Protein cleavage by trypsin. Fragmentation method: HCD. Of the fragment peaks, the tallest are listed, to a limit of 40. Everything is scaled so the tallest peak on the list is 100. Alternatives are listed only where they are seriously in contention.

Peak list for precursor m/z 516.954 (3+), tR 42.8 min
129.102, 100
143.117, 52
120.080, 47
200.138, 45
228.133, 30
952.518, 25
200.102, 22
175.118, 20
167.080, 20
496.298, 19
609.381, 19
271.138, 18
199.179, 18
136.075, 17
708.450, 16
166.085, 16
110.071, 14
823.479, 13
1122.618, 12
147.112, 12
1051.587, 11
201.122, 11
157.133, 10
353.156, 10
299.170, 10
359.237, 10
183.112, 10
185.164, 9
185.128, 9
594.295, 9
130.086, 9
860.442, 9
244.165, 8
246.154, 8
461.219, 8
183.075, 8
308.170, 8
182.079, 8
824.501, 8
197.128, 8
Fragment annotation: 110.071 is immonium H | 129.102 is a1 | 157.133 is internal IA-28 | 175.118 is y1 | 185.128 is internal IA | 200.102 is internal AQ | 200.138 is a2 | 228.133 is b2 | 246.154 is y2 | 271.138 is internal AAQ | 299.170 is b3 | 359.237 is y3 | 496.298 is y4 | 609.381 is y5 | 708.450 is y6 | 823.479 is y7 | 952.518 is y8 | 1051.587 is y9 | 1122.618 is y10
Candidate: [+57.0215]-VAAQAVEDVLHIAR
Assignment confidence: medium, 70%
Could also be: none found
Precursor neutral mass: 1547.840 Da